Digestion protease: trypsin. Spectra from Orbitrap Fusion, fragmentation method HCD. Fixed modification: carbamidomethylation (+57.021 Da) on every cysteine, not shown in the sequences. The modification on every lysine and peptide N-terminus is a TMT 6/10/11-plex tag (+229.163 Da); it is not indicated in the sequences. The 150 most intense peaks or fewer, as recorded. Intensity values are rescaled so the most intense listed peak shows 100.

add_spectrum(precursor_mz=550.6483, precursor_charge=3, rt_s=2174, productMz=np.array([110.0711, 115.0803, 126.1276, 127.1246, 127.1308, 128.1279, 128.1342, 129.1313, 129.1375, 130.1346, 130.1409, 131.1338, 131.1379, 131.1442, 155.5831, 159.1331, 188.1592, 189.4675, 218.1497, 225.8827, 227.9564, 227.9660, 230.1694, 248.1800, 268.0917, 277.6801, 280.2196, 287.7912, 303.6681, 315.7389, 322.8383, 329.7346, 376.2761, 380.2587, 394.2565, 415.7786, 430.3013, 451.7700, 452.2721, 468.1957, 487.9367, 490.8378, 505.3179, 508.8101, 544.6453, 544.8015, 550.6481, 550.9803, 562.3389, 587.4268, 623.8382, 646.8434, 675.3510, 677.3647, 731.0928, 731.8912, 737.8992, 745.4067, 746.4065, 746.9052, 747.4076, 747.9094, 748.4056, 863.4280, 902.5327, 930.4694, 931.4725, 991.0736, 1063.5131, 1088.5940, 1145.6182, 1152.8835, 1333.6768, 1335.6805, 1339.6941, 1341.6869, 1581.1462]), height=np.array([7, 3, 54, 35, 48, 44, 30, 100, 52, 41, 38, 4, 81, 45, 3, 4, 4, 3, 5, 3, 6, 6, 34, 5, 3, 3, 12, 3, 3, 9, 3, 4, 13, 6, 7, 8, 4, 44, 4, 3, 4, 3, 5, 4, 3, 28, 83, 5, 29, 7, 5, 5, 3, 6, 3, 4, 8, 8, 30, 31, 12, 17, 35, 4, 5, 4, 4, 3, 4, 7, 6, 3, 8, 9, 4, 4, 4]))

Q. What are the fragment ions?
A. 376.2761 (y1 +K) | 505.3179 (y2 +E) | 562.3389 (y3 +G) | 677.3647 (y4 +D) | 748.4056 (y5 +A) | 863.4280 (y6 +D) | 1063.5131 (y8 +AE) | 587.4268 (b1 +K) | 329.7346 (b2++ +A) | 394.2565 (b3++ +E) | 902.5327 (b4 +D) | 451.7700 (b4++) | 1088.5940 (b6 +AD) | 544.8015 (b6++) | 1145.6182 (b7 +G) | 544.6453 (parent-H2O+++) | 550.6481 (parent+++) | 230.1694 (tag ion) | 126.1276 (tag reporter) | 127.1246 (tag reporter) | 127.1308 (tag reporter) | 128.1279 (tag reporter) | 128.1342 (tag reporter) | 129.1313 (tag reporter) | 129.1375 (tag reporter) | 130.1346 (tag reporter) | 130.1409 (tag reporter) | 131.1338 (tag reporter) | 131.1379 (tag reporter) | 131.1442 (tag reporter) | 452.2721 (b4++ iso1) | 550.9803 (parent+++ iso1)

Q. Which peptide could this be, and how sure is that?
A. KAEDADGEK (confidence 99%)

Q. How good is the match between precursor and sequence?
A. Error in ppm: -0.6 (calculated m/z 550.6486).

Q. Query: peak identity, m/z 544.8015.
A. The ion at m/z 544.8015 is b6++, corresponding to the first 6 residues (KAEDAD), charge 2+.

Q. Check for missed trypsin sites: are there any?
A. 1 in total, after K1.

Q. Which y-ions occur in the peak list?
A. y1, y2, y3, y4, y5, y6 and y8.